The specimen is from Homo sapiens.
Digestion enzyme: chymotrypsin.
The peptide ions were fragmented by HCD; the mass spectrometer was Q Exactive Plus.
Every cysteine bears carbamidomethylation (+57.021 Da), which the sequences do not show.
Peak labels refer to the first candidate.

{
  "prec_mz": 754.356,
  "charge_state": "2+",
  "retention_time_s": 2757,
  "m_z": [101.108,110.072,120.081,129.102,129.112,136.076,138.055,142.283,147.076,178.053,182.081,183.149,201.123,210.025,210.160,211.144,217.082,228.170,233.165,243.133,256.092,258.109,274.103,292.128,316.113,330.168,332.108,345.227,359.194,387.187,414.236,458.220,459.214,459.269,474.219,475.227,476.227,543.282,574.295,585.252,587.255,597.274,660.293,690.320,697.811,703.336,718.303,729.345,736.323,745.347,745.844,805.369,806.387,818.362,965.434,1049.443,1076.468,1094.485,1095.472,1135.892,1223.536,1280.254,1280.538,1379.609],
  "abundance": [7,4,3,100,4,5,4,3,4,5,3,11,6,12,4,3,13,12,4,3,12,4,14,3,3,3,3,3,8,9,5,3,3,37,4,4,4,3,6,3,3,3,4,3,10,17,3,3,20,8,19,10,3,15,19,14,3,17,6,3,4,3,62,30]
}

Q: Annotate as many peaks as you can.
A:
101.11	a1
120.08	imm F
129.11	imm R
210.16	b2-H2O
211.14	b2-NH3
228.17	b2
316.11	internal-GEE
345.23	y3
414.24	b4
459.27	y4
474.22	y8-H2O 2+
543.28	b5
574.30	y5
660.29	b11 2+
690.32	y12 2+
703.34	y6
745.35	precursor-H2O 2+
745.84	precursor-NH3 2+
805.37	b7
818.36	y7
965.43	y8
1049.44	b9
1076.47	y9-H2O
1094.49	y9
1223.54	y10
1280.54	y11
1379.61	y12

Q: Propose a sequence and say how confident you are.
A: KVGEEFDEDNRGL
How sure: firm

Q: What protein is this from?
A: Retinoid-binding protein 7 (RBP7, Q96R05), residues 66 to 78.

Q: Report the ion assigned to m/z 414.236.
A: Assignment for m/z 414.236: b4, i.e. the first 4 residues (KVGE), charge 1+.